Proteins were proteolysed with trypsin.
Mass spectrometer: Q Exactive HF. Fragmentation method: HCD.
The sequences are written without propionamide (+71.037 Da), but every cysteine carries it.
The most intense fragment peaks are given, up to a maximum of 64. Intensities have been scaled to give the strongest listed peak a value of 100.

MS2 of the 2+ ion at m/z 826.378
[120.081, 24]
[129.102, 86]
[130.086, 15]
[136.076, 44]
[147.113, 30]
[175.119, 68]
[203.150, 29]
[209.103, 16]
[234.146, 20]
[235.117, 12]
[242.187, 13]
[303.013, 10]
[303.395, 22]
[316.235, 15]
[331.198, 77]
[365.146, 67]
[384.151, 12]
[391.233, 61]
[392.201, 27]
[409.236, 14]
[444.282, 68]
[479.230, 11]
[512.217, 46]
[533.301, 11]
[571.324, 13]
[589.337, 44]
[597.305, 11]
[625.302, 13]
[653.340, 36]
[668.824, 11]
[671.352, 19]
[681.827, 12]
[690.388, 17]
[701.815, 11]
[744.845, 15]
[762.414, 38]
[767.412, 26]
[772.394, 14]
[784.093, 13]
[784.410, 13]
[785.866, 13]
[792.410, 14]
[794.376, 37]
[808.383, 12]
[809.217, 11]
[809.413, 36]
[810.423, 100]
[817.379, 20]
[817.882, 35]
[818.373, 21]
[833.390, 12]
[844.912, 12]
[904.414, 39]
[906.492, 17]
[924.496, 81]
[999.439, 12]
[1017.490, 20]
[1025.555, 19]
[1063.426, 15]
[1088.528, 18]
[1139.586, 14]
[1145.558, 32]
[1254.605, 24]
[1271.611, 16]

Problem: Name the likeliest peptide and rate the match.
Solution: YSM[Oxidation]DNTPHTPTPFK, probability 99%

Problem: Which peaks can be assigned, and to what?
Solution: 120.081 = imm F; 129.102 = y1-H2O; 130.086 = y1-NH3; 136.076 = imm Y; 147.113 = y1; 391.233 = y3; 571.324 = y5-H2O; 589.337 = y5; 690.388 = y6; 744.845 = y13^2+; 794.376 = prec-CH4SO^2+; 810.423 = y7-NH3; 817.379 = prec-H2O^2+; 817.882 = prec-H2O^2+ isotope; 906.492 = y8-H2O; 924.496 = y8; 1025.555 = y9; 1063.426 = b9; 1139.586 = y10; 1254.605 = y11